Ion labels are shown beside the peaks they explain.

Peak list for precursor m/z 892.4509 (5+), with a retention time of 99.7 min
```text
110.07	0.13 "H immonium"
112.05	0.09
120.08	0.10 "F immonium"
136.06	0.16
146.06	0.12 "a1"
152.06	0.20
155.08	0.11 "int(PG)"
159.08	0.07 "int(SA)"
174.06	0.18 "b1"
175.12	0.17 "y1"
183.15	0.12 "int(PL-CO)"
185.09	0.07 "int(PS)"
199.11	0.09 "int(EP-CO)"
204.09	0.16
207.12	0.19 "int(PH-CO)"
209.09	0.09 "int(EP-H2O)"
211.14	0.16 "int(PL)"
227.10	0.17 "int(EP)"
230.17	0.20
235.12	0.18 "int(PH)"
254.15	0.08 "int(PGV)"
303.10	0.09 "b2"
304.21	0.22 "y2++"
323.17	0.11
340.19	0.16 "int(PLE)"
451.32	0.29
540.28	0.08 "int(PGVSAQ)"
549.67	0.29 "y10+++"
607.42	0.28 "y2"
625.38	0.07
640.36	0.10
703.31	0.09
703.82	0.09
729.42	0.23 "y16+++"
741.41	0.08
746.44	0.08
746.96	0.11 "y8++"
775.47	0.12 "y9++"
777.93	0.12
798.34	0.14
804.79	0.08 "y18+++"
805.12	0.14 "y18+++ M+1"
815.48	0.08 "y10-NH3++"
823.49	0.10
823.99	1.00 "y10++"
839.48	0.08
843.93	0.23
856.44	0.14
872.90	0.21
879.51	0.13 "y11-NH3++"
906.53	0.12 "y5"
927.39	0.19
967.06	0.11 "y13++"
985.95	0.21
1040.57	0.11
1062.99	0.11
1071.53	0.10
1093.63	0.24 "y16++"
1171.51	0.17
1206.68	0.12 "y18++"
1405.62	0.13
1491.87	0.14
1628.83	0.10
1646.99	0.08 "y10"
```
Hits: {"(ac)-MEPPSC(cam)IQDEPFPHPLEPEPGVSAQPGPGK(tmtpro)PSDK(tmtpro)R": "90%"}
Formula: C184[13C]14H307N47[15N]4O61S2
Calculated mass: 4457.2281 Da
Precursor error: -2.2 ppm
Intensity explained: 59%
Cleavages seen: 11 of 34
From protein: TBC1 domain family member 4 (TBC1D4, O60343)
Residues: 1-35
Neutral mass: 4457.218 Da

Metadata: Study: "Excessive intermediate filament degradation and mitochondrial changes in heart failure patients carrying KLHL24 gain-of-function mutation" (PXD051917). Sample: Homo sapiens. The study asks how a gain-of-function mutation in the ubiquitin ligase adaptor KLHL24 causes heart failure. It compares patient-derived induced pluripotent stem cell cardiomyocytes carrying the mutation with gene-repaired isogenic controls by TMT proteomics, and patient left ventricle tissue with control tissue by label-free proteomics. Proteins were proteolysed with trypsin. Fragmentation by HCD; spectra measured on Orbitrap Exploris 480.